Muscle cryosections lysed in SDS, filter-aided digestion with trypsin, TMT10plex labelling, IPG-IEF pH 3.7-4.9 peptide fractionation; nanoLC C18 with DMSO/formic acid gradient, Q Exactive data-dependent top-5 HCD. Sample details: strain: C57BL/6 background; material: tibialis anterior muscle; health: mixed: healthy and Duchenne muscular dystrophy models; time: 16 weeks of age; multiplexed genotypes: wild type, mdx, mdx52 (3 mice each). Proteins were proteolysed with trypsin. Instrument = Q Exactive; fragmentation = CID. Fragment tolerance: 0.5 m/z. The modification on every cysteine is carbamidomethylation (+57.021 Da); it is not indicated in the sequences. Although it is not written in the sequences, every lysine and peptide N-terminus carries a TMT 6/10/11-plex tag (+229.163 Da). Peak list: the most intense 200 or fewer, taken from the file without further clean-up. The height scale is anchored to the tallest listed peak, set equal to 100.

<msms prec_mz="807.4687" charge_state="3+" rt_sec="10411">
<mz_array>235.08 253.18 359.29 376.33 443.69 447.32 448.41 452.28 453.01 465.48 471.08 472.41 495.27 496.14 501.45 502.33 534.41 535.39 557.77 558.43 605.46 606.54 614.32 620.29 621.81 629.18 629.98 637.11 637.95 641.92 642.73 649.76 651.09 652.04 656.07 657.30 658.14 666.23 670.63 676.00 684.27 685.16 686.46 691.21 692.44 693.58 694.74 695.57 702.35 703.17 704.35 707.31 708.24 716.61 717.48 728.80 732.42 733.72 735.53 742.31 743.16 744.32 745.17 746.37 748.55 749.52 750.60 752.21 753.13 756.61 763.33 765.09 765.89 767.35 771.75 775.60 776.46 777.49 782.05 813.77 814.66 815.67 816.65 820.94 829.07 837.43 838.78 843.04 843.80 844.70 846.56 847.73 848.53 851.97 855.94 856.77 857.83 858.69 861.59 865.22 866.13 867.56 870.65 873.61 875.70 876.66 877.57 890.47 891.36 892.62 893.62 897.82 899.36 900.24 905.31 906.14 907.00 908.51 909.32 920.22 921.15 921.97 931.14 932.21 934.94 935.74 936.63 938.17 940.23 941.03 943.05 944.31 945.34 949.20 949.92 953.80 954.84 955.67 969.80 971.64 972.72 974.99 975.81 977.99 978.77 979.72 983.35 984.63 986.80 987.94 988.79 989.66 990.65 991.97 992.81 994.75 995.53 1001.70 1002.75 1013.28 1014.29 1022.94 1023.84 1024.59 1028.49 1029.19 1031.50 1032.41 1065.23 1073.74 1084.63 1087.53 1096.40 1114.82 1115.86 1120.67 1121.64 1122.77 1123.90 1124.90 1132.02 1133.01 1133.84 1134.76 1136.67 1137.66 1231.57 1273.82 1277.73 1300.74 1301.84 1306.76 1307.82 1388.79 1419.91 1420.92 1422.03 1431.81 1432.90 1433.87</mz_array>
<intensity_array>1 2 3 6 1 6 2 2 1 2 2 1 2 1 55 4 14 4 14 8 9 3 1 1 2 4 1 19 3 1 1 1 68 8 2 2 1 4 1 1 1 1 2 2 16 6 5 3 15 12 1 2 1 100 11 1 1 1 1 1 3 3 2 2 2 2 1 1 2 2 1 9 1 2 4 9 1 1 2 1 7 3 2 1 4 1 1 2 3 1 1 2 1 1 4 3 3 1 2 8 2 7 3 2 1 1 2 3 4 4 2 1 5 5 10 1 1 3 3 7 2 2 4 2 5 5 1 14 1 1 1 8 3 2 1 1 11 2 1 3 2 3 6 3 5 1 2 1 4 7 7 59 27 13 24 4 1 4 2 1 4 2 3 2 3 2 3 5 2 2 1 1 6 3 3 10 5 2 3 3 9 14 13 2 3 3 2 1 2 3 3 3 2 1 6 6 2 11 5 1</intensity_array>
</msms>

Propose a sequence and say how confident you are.
ELGKDIWMPVTSASAK
Assignment confidence: 99%

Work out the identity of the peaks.
| m/z | ion |
|---|---|
| 376.33 | y1 |
| 447.32 | y2 |
| 448.41 | y2+i |
| 501.45 | a3 or b5²⁺ |
| 534.41 | y3 |
| 535.39 | y3+i |
| 557.77 | b6²⁺ |
| 605.46 | y4 |
| 606.54 | y4+i |
| 651.09 | b7²⁺ |
| 692.44 | y5 |
| 693.58 | y5+i |
| 716.61 | b8²⁺ |
| 765.09 | b9²⁺ |
| 814.66 | b10²⁺ |
| 892.62 | y7 |
| 893.62 | y7+i |
| 908.51 | b12²⁺ |
| 989.66 | y8 |
| 990.65 | y8+i |
| 1001.70 | b5 |
| 1002.75 | b5+i |
| 1114.82 | b6 |
| 1115.86 | b6+i |
| 1120.67 | y9 |
| 1121.64 | y9+i |
| 1300.74 | b7 |
| 1301.84 | b7+i |
| 1306.76 | y10 |
| 1307.82 | y10+i |
| 1419.91 | y11 |
| 1420.92 | y11+i |
| 1431.81 | b8 |
| 1432.90 | b8+i |

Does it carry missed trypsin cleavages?
1, after K4.

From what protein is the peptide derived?
Titin (Ttn, A2ASS6), residues 18742 to 18757.

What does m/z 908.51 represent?
The peak at m/z 908.51 comes from b12²⁺, that is, the first 12 residues (ELGKDIWMPVTS), charge 2+.